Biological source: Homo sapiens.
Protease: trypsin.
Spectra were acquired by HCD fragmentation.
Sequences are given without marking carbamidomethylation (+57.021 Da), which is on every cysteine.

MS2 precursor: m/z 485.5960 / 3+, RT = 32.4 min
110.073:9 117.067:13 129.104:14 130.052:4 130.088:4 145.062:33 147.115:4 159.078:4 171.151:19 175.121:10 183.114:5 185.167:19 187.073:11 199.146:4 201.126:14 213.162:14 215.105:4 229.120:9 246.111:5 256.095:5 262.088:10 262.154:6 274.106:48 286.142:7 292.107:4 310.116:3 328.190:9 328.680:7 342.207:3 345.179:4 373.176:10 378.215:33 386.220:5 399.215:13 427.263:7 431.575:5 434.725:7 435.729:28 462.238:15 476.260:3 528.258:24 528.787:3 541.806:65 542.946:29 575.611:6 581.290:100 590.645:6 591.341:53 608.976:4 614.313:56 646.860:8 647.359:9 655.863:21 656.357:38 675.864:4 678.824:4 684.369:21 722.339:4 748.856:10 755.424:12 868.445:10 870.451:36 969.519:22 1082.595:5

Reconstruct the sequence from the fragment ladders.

The precursor, m/z 485.5960 with charge state 3+, has neutral mass 1453.766 Da.

From the C-terminus, the y series, with water plus one proton (19.018) as its origin:
y1 175.121: +156.103 = R
y2 262.154: +87.033 = S
y3 399.215: +137.061 = H
y4 528.258: +129.043 = E
y5 656.357: +128.099 = K
y6 755.424: +99.067 = V
y7 870.451: +115.027 = perhaps D
y8 969.519: +99.068 = V
Gap between the last y ion and the whole peptide (MH+): 485.25 = a gap (residues unknown)

The b ladder begins at 1.007 (a proton) and is read from the N-terminus:
b2 145.062: +144.055 = a gap that could be G + S
b3 274.106: +129.044 = E
b4 373.176: +99.070 = V

From b 373.176, y 969.519 and the neutral mass: 113.09 = L/I

That gives (144.055 Da)EVLV(115.027 Da)VKEHSR; these steps do not settle the rest. Leu and Ile weigh the same, so both are written L.

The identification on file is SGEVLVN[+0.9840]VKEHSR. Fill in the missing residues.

144.055 Da is SG, whose residues add up to 144.053.
115.027 Da is N[+0.9840], whose residues add up to 115.027.
The whole peptide comes to 1453.753 Da, against 1453.766 measured.

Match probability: 99%
Identified fragments: [(541.806, "y9²⁺"), (591.341, "y10²⁺"), (274.106, "b3"), (656.357, "y5"), (870.451, "y7"), (378.215, "y6²⁺"), (145.062, "b2"), (435.729, "y7²⁺"), (528.258, "y4"), (969.519, "y8"), (684.369, "y12²⁺"), (655.863, "y11²⁺"), (185.167, "int VL-CO"), (213.162, "int VL"), (201.126, "int EV-CO"), (117.067, "a2"), (399.215, "y3"), (755.424, "y6"), (187.073, "int GE"), (175.121, "y1"), (373.176, "b4"), (229.120, "int EV"), (328.190, "int LVN[+0.9840]"), (110.073, "immonium H"), (647.359, "y11-H2O²⁺ 13C"), (646.860, "y11-H2O²⁺"), (286.142, "int GEV"), (328.680, "y5²⁺"), (427.263, "int VLVN[+0.9840]"), (262.154, "y2"), (256.095, "b3-H2O"), (246.111, "a3"), (215.105, "int VN[+0.9840]"), (345.179, "a4"), (159.078, "int GE-CO"), (675.864, "y12-NH3²⁺"), (476.260, "y8-H2O²⁺"), (342.207, "int EVL"), (528.787, "b10²⁺")]